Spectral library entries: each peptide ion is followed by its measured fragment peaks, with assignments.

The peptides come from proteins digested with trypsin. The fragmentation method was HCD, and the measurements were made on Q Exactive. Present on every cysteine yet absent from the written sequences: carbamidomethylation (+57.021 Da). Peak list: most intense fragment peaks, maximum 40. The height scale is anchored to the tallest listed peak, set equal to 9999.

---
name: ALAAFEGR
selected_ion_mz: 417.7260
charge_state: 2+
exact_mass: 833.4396
mass_to_charge: [63.738, 63.742, 70.065, 72.081, 72.255, 72.258, 84.045, 84.081, 86.097, 96.772, 115.087, 120.081, 129.102, 143.081, 147.112, 157.133, 175.118, 183.112, 185.128, 201.122, 211.143, 232.139, 254.628, 256.164, 290.144, 301.117, 361.180, 405.857, 411.863, 412.196, 412.531, 461.715, 480.207, 503.236, 508.248, 512.240, 517.253, 553.239, 579.285, 650.322]
intensity: [1084, 293, 245, 1282, 190, 438, 393, 772, 6938, 476, 615, 543, 240, 536, 190, 9999, 881, 825, 5639, 610, 209, 1128, 187, 1185, 204, 211, 986, 170, 1437, 655, 420, 188, 512, 242, 2473, 501, 219, 440, 3220, 7719]
label: [null, null, null, null, null, null, "Imm-E-H2O", null, "Imm-L/I", null, "int. AA-CO", "Imm-F", null, "int. AA", null, "a2", "y1", null, "b2", null, null, "y2", "y4++", "b3", "y5++", null, "y3", null, null, null, null, null, null, null, "y4", null, null, null, "y5", "y6"]
Est. probability: 0.99

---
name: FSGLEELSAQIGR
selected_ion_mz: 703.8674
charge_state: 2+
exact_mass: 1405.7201
mass_to_charge: [102.055, 120.080, 136.075, 143.117, 171.112, 175.118, 185.164, 201.086, 201.122, 207.112, 229.117, 232.139, 235.106, 243.132, 258.143, 262.117, 274.119, 292.128, 302.096, 345.223, 373.134, 375.201, 377.216, 472.202, 473.279, 544.319, 609.296, 631.350, 724.322, 744.433, 781.381, 823.390, 873.474, 903.445, 936.473, 955.499, 967.480, 1002.516, 1035.542, 1172.620]
intensity: [1567, 9511, 1424, 2309, 1849, 2597, 1495, 1330, 2184, 2783, 1415, 3762, 2408, 1395, 1590, 3823, 4968, 3938, 3078, 1566, 4853, 1461, 3193, 2788, 1579, 3120, 1328, 9999, 2788, 6181, 1477, 5043, 6557, 6640, 7812, 1378, 1372, 8359, 2390, 2771]
label: ["Imm-E", "Imm-F", null, "int. GL-CO", "int. GL", "y1", null, null, "int. LS", "a2", null, "y2", "b2", "int. LE", "int. SGL", null, "b3-H2O", "b3", null, "y3", null, null, null, null, "y4", "y5", null, "y6", null, "y7", null, null, "y8", null, null, null, null, "y9", null, "y11"]
Est. probability: 0.99

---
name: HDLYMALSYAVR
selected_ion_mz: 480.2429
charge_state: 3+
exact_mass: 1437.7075
mass_to_charge: [104.053, 110.071, 120.081, 129.102, 136.075, 143.117, 147.112, 157.133, 175.118, 199.179, 201.122, 223.106, 229.117, 233.164, 235.106, 253.093, 288.202, 342.201, 345.223, 349.712, 366.176, 435.231, 451.264, 506.269, 508.285, 529.238, 595.317, 615.330, 619.353, 660.274, 671.387, 698.417, 708.400, 729.354, 730.353, 731.315, 732.307, 732.439, 779.438, 847.462]
intensity: [2335, 2326, 5165, 1388, 4023, 1546, 1461, 1202, 4597, 2087, 7577, 1500, 2851, 1949, 1618, 1141, 1061, 1427, 3801, 2658, 1357, 1366, 1371, 2986, 4218, 3740, 9999, 1571, 2737, 3186, 3098, 3203, 2341, 1726, 5727, 4990, 1354, 2241, 1332, 1753]
label: ["Imm-M", "Imm-H", null, null, "Imm-Y", null, null, null, "y1", null, "int. LS", null, "int. DL", null, "int. YA", "b2", null, null, "y3", null, "b3", null, null, null, "y4", "b4", "y5", null, null, "b5", null, null, "y6", null, null, "b6", null, null, "y7", null]
Est. probability: 0.99